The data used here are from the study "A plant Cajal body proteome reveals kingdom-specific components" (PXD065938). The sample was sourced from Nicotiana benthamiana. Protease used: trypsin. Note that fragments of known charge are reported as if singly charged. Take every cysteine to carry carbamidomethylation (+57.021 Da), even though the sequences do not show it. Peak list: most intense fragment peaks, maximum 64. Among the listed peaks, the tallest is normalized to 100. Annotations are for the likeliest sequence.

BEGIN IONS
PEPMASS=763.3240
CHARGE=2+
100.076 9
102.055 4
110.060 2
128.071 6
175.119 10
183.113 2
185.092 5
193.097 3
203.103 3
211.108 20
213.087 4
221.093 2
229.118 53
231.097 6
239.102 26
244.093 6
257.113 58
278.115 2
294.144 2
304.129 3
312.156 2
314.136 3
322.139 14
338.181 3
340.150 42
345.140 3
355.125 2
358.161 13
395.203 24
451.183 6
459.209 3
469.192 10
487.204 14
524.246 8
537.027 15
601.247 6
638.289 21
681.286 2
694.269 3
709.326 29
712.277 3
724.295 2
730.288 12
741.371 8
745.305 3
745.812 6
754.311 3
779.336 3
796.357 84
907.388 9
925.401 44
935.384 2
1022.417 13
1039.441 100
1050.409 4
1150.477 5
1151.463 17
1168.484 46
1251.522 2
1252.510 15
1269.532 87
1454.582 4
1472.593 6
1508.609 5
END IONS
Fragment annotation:
175.12 → y1 +R
338.18 → y2 +Y
395.20 → y3 +G
524.25 → y4 +E
638.29 → y5 +N
709.33 → y6 +A
796.36 → y7 +S
925.40 → y8 +E
1039.44 → y9 +N
1168.48 → y10 +E
1269.53 → y11 +T
257.11 → b2 +[Delta:H(2)C(2)]-ET
358.16 → b3 +T
487.20 → b4 +E
601.25 → b5 +N
730.29 → b6 +E
779.34 → y7-NH3
907.39 → y8-H2O
1022.42 → y9-NH3
1150.48 → y10-H2O
1151.46 → y10-NH3
1251.52 → y11-H2O
1252.51 → y11-NH3
239.10 → b2-H2O
340.15 → b3-H2O
469.19 → b4-H2O
712.28 → b6-H2O
128.07 → a1
229.12 → a2
459.21 → a4
754.31 → precursor-H2O^2+
185.09 → int TT-H2O
193.10 → int GY-CO
203.10 → int TT
213.09 → int TE-H2O
221.09 → int GY
231.10 → int TE
244.09 → int EN
345.14 → int TEN
102.06 → imm E
Ranking:
  [Delta:H(2)C(2)]-ETTENESANEGYR (prob. 0.90)
PTMs: an acetaldehyde adduct on the N-terminus
Matched intensity: 86%
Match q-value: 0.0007